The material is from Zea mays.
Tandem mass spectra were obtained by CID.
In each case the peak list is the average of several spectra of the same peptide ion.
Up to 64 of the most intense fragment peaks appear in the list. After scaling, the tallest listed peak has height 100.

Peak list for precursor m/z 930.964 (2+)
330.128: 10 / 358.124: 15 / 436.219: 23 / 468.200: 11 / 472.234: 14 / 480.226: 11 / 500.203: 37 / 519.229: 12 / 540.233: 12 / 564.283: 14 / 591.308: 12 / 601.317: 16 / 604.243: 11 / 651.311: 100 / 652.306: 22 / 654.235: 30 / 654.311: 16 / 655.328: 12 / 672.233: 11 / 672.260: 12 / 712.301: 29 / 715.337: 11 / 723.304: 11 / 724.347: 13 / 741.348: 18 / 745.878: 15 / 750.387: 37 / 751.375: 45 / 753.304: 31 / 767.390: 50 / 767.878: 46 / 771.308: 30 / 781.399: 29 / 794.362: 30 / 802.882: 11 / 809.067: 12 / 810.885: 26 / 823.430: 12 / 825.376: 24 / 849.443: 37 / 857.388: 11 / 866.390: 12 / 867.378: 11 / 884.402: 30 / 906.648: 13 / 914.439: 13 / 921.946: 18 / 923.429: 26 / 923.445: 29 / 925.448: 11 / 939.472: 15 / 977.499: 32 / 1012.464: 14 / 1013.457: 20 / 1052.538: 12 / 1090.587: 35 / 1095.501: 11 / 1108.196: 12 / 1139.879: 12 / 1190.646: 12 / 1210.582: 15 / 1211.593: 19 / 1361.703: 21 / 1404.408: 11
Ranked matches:
1. N(+0.98)GGAAQGDVLQVVSQGFGR	0.85
2. NGGAAQ(+0.98)GDVLQVVSQGFGR	0.10
Molecular formula: C78H125N25O28; Monoisotopic mass: 1859.9126 Da; Matched intensity: 44%; Residues the ladder does not order: N1-Q6, G7-D8, G16-R19
What each peak is under the best match:
330.128: 10 ? / 358.124: 15 ? / 436.219: 23 y4 / 468.200: 11 ? / 472.234: 14 ? / 480.226: 11 ? / 500.203: 37 b6 / 519.229: 12 ? / 540.233: 12 ? / 564.283: 14 y5 / 591.308: 12 ? / 601.317: 16 ? / 604.243: 11 ? / 651.311: 100 y6 / 652.306: 22 y6 isotope / 654.235: 30 b8-H2O / 654.311: 16 ? / 655.328: 12 ? / 672.233: 11 ? / 672.260: 12 b8 / 712.301: 29 ? / 715.337: 11 ? / 723.304: 11 ? / 724.347: 13 ? / 741.348: 18 ? / 745.878: 15 ? / 750.387: 37 y7 / 751.375: 45 ? / 753.304: 31 b9-H2O / 767.390: 50 ? / 767.878: 46 ? / 771.308: 30 b9 / 781.399: 29 ? / 794.362: 30 ? / 802.882: 11 ? / 809.067: 12 ? / 810.885: 26 ? / 823.430: 12 ? / 825.376: 24 ? / 849.443: 37 y8 / 857.388: 11 ? / 866.390: 12 b10-H2O / 867.378: 11 b10-NH3 / 884.402: 30 b10 / 906.648: 13 ? / 914.439: 13 ? / 921.946: 18 p-H2O++ / 923.429: 26 ? / 923.445: 29 ? / 925.448: 11 ? / 939.472: 15 ? / 977.499: 32 y9 / 1012.464: 14 b11 / 1013.457: 20 ? / 1052.538: 12 ? / 1090.587: 35 y10 / 1095.501: 11 ? / 1108.196: 12 ? / 1139.879: 12 ? / 1190.646: 12 ? / 1210.582: 15 b13 / 1211.593: 19 b13 isotope / 1361.703: 21 y13 / 1404.408: 11 ?